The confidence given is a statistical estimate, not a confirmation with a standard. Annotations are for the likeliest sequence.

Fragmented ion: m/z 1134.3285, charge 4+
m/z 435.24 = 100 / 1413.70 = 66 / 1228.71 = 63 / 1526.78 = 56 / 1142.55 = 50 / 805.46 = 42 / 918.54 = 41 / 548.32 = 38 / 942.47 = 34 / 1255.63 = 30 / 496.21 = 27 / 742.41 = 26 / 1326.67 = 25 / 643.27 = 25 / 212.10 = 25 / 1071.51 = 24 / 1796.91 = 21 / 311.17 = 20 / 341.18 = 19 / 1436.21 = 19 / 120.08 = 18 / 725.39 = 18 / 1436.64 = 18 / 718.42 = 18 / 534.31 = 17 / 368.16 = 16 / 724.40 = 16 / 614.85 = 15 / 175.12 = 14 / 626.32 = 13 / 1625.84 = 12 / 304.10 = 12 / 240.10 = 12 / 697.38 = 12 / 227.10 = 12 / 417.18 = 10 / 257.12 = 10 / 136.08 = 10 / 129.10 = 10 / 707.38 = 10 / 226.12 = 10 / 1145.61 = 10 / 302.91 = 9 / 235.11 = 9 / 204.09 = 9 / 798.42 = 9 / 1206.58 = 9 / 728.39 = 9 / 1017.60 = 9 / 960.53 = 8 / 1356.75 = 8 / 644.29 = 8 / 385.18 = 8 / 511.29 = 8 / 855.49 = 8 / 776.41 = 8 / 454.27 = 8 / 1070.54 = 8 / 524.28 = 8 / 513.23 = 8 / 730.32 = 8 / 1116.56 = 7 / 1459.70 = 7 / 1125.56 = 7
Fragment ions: {"y1": 175.12, "y4": 548.32, "y6": 718.42, "y7": 805.46, "y8": 918.54, "y9": 1017.60, "y11": 1228.71, "y11(2+)": 614.85, "y12": 1356.75, "b2": 240.10, "b3": 368.16, "b4": 496.21, "b6": 730.32, "b26(2+)": 1459.70, "a2": 212.10, "int(PGA)": 226.12, "int(PNV)": 311.17, "int(DKP)": 341.18, "int(QQQ)": 385.18, "int(PNVIS)": 511.29, "immonium F": 120.08, "immonium Y": 136.08}
Shortlist:
#1 (pyro)-QQQQFSSLDDKPQFPGASAEFIDKLEFIQPNVISGIPIYR - good, 90%
Modifications: cyclisation to pyroglutamate on the N-terminus
Molecular formula: C208H313N51O63
Theoretical neutral mass: 4533.2856 Da
Precursor error: -0.2 ppm
Explained intensity: 36%
Backbone bonds with an ion: 13 of 39
Protein match: 2-oxoisovalerate dehydrogenase subunit alpha, mitochondrial (BCKDHA, P12694)
Protein positions: 41-80
Order not shown by the fragments: Q1-Q2, F5-S6, S7-E26, F27-I28, P30-N31, G35-I36, P37-Y39

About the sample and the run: Sample from Homo sapiens. Experimental condition: extract: 3-10 kDa ultrafiltration fraction. The proteins were cleaved with trypsin. MS2 spectra: HCD, acquired on Orbitrap Fusion Lumos.